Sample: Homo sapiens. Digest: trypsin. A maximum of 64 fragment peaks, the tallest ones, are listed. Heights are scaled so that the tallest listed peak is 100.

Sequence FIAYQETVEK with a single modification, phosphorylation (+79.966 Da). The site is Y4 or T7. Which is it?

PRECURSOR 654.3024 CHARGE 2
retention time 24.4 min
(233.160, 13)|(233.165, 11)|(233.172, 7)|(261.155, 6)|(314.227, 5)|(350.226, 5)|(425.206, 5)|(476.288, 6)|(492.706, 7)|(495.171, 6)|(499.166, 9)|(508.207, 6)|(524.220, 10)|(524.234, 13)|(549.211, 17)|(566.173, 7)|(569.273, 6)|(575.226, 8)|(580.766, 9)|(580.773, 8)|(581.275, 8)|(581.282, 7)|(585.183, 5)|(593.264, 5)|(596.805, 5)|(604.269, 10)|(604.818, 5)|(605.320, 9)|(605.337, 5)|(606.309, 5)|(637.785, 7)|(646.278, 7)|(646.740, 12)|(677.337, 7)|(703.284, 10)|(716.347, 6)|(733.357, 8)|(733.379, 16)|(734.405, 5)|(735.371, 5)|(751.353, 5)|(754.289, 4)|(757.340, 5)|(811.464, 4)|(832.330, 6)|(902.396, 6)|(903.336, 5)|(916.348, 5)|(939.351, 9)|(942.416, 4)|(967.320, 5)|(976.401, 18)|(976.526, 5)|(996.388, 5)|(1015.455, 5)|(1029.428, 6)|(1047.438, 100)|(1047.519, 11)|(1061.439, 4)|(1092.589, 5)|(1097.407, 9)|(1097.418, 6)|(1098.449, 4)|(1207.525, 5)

Checked against b4+ at 575.226, b5+ at 703.284 and y6+ at 733.379: Y4 fits, no fit for T7. Y4 bears the modification, and the peptide is FIAY(ph)QETVEK.

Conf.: almost certain
Explained peaks: y8+ (1047.438), y7+ (976.401), y6+ (733.379), a2+ (233.165), y8++ (524.220), b5+ (703.284), y5+ (605.320), y9++ (580.766), b4+ (575.226), y8-H2O+ (1029.428), b2+ (261.155), b6+ (832.330), y6-NH3+ (716.347), b7-NH3+ (916.348)